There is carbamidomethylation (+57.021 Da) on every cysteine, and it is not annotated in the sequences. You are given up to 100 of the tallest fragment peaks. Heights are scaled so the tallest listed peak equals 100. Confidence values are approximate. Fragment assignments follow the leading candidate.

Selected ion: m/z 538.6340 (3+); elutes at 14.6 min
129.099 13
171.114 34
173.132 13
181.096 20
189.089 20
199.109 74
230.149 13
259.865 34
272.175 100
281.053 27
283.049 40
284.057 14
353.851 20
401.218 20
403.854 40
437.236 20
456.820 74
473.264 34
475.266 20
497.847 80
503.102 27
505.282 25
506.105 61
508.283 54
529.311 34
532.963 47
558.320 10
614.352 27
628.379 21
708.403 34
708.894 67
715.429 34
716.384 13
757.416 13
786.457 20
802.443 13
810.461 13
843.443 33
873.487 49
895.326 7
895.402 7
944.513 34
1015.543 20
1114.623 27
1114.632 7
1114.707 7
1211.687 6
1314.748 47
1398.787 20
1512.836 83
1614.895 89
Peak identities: {"272.175": "y2 +PR", "401.218": "y3 +E", "529.311": "y4 +K", "628.379": "y5 +V", "786.457": "y7 +AS", "873.487": "y8 +S", "437.236": "y8++", "944.513": "y9 +A", "1015.543": "y10 +A", "508.283": "y10++", "1114.623": "y11 +V", "614.352": "y12++ +L", "1314.748": "y13 +S", "708.403": "y14++ +T", "1512.836": "y15 +P", "199.109": "b2 +TP", "181.096": "b2-H2O", "171.114": "a2", "532.963": "parent-NH3+++", "189.089": "int TS"}
ID: TPTSLVAASASVKEPR (0.99)
Monoisotopic mass: 1612.8784 Da
Bonds covered: 13 of 15
Observed mass: 1612.880 Da

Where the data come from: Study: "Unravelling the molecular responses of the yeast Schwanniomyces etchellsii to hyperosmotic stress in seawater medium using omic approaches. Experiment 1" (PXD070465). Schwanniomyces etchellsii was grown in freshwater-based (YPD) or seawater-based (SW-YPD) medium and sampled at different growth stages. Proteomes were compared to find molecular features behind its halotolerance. Experimental condition: organism: Schwanniomyces etchellsii; strain: CECT 11406; material: yeast cells. Peptides were produced with trypsin as the protease. The mass spectrometer was TripleTOF 6600+.